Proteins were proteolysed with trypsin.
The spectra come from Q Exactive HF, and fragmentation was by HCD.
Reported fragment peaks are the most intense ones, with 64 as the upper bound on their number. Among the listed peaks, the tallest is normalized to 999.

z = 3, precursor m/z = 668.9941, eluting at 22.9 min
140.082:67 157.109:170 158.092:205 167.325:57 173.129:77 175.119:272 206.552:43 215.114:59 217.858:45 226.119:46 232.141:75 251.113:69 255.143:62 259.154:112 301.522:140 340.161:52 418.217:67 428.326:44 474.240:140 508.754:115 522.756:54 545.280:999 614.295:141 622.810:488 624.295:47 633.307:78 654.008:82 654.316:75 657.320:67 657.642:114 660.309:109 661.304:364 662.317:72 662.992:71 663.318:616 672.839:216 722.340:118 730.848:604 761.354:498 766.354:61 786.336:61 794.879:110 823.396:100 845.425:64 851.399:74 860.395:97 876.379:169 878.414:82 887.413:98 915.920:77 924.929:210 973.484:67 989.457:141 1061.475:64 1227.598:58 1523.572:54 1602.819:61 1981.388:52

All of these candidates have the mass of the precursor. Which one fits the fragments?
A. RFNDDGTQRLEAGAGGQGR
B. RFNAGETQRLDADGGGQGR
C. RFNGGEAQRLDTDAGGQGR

C
b and y ions matched: 13 for A, 11 for B and 22 for C.

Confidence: 0.99
Assigned peaks: 175.119: y1, 232.141: y2, 474.240: y5, 545.280: y6, 660.309: y7, 761.354: y8, 876.379: y9, 989.457: y10, 672.839: y13(2+), 851.399: y17(2+), 924.929: y18(2+), 418.217: b3, 661.304: b6, 860.395: b8, 508.754: b9(2+), 622.810: b11(2+), 730.848: b13(2+), 766.354: b14(2+), 794.879: b15(2+), 823.396: b16(2+), 887.413: b17(2+), 915.920: b18(2+), 157.109: y1-H2O, 158.092: y1-NH3, 215.114: y2-NH3, 1227.598: b11-NH3, 614.295: b11-NH3(2+), 722.340: b13-NH3(2+), 878.414: b17-H2O(2+), 633.307: a6, 662.992: precursor-H2O(3+), 663.318: precursor-NH3(3+)